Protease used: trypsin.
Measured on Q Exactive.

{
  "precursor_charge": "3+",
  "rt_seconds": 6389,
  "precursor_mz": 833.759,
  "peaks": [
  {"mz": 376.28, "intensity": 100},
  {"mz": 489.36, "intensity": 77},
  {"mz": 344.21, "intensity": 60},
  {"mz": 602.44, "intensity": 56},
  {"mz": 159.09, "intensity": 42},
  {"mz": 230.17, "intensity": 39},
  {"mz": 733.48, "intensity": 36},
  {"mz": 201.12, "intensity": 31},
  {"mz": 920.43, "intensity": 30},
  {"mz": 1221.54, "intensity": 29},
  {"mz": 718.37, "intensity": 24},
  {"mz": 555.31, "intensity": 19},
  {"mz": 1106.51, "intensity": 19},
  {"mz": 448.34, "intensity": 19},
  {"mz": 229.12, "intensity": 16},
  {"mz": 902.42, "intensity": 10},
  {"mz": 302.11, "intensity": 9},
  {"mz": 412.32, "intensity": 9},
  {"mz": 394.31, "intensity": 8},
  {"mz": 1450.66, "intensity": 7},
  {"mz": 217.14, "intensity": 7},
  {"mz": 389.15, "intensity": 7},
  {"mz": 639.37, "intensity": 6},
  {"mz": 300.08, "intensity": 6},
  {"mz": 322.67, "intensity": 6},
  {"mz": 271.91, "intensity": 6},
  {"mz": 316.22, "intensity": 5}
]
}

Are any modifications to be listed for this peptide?
Yes. Mods: a TMT 6/10/11-plex tag on the N-terminus, oxidation on M14 and a TMT 6/10/11-plex tag on K17.

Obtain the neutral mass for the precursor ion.
2498.255 Da, from (m/z − 1.00728) × 3.

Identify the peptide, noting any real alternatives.
(tmt)-NPNYDSWTIDSDIM(ox)LIK(tmt), 95%

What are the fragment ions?
imm. W at 159.09, internal ID-CO at 201.12, internal ID at 229.12, cleaved tag at 230.17, a1+ at 316.22, b1+ at 344.21, y1+ at 376.28, internal DSW at 389.15, y2+ at 489.36, b3+ at 555.31, y3+ at 602.44, b4+ at 718.37, b6-H2O+ at 902.42, b6+ at 920.43, b7+ at 1106.51

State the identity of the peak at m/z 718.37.
The signal at m/z 718.37 corresponds to b4+, namely the first 4 residues (NPNY), charge 1+.

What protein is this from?
Serine protease 59, tandem duplicate 2 isoform X1 (prss59.2, A0AC58HF42), residues 107 to 123.

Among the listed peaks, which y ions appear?
y1, y2 and y3.

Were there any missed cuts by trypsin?
None were missed.